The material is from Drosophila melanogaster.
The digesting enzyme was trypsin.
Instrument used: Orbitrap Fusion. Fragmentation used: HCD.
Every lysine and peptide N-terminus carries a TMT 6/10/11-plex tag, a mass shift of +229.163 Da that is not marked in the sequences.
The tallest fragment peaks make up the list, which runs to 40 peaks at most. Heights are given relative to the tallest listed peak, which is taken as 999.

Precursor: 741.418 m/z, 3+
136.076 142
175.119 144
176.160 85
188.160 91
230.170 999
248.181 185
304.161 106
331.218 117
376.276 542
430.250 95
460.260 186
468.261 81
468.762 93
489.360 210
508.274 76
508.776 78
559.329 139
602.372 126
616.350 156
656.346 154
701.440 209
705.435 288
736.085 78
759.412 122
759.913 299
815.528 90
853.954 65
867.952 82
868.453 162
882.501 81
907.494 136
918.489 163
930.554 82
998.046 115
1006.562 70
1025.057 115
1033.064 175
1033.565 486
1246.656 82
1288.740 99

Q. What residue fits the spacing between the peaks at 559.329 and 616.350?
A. That is a gap of 57.021, so it matches glycine (G) (residue mass 57.021).

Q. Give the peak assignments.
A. y1 +K 376.276; y2 +L 489.360; y4 +SE 705.435; y6 +SD 907.494; y7 +V 1006.562; b1 +T 331.218; b2 +E 460.260; b3 +V 559.329; b4 +G 616.350; b6++ +YR 468.261; b12++ 759.412; b6-NH3 918.489; b7-NH3++ 508.274; immonium Y 136.076; whole tag 230.170; b6++ isotope 468.762; b7-NH3++ isotope 508.776

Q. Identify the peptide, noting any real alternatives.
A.
1. TEVGYRPLAVSDSELK [99%]

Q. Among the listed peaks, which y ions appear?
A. y1, y2, y4, y6 and y7.

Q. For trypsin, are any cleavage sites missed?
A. None present.

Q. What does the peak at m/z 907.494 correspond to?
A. m/z 907.494 represents y6, namely the last 6 residues (SDSELK), charge 1+.